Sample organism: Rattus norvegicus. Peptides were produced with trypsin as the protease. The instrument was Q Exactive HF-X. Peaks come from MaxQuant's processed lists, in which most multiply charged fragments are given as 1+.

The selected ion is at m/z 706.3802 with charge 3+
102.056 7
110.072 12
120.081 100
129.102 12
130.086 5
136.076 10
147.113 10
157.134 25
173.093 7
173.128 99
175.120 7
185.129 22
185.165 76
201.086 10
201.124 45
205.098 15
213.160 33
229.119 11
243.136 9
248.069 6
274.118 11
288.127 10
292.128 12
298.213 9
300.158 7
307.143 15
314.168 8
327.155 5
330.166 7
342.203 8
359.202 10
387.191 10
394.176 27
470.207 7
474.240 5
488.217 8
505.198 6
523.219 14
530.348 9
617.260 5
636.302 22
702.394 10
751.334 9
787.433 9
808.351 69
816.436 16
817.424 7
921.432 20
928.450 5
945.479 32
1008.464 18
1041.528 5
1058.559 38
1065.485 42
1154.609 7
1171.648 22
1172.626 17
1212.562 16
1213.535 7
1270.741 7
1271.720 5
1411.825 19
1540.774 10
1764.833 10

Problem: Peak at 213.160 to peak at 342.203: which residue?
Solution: With a residue mass of 129.043, glutamate (E) matches the gap of 129.043.

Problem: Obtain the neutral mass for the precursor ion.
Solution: Applying (m/z − 1.00728) × 3 yields 2116.119 Da.

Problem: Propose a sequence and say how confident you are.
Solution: IVEAFGTEVLLENGDINRK (confidence 0.99)

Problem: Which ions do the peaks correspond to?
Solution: {"y1": 147.113, "y4": 530.348, "y6": 702.394, "y7": 816.436, "y8": 945.479, "y9": 1058.559, "y10": 1171.648, "b2": 213.160, "b3": 342.203, "y1-H2O": 129.102, "y1-NH3": 130.086, "y8-NH3": 928.450, "y9-NH3": 1041.528, "y10-NH3": 1154.609, "a2": 185.165, "int. VEA": 300.158, "int. TEV": 330.166, "int. GTEV": 387.191, "imm(E)": 102.056, "imm(F)": 120.081}

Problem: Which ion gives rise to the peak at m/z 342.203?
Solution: The peak at m/z 342.203 belongs to b3, i.e. the first 3 residues (IVE), charge 1+.

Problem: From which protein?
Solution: Dephospho-CoA kinase domain-containing protein (Dcakd, Q6AY55), residues 49 to 67.

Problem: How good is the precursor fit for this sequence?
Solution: Theoretical m/z 706.3794; mass error +1.1 ppm.

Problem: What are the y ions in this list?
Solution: y1, y4, y6, y7, y8, y9 and y10.